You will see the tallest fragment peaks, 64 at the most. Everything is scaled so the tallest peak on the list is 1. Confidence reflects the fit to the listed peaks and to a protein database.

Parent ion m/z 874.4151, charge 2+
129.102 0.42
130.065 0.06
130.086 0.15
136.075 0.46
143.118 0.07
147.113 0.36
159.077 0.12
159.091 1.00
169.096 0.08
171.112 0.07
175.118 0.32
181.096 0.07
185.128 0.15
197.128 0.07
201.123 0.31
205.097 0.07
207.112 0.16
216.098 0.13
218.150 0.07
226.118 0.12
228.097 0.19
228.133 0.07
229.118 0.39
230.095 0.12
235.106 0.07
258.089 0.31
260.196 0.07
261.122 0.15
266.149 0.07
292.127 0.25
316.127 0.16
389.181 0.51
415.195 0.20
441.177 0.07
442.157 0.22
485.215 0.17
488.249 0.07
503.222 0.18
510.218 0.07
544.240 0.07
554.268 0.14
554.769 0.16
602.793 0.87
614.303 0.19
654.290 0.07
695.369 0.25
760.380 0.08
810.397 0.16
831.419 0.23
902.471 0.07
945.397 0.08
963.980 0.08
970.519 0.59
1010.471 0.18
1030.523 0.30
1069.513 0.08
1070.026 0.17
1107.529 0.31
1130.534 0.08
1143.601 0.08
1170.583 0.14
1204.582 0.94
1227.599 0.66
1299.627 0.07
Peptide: VEWEPPAEDGTGGYIK [99%]
Modifications: none | Precursor mass error: +3.2 ppm | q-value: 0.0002 | Measured neutral mass: 1746.816 Da
Fragment matches:
129.102 y1-H2O
130.086 y1-NH3
136.075 imm Y
147.113 y1
159.077 internal GT
159.091 imm W
169.096 internal PA
201.123 a2
216.098 internal GTG
229.118 b2
260.196 y2
266.149 internal PPA
316.127 internal EW
415.195 b3
510.218 internal PPAED
544.240 b4
554.268 y11++
554.769 y11++ M+1
602.793 y12++
695.369 y7
810.397 y8
1010.471 y10
1107.529 y11
1204.582 y12

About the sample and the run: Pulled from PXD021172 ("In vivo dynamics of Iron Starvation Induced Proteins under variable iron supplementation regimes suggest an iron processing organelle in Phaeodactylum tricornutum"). The sample material stems from Phaeodactylum tricornutum. Recorded for this sample: material: cells. Cleavage enzyme: trypsin. Source instrument: Q Exactive Plus.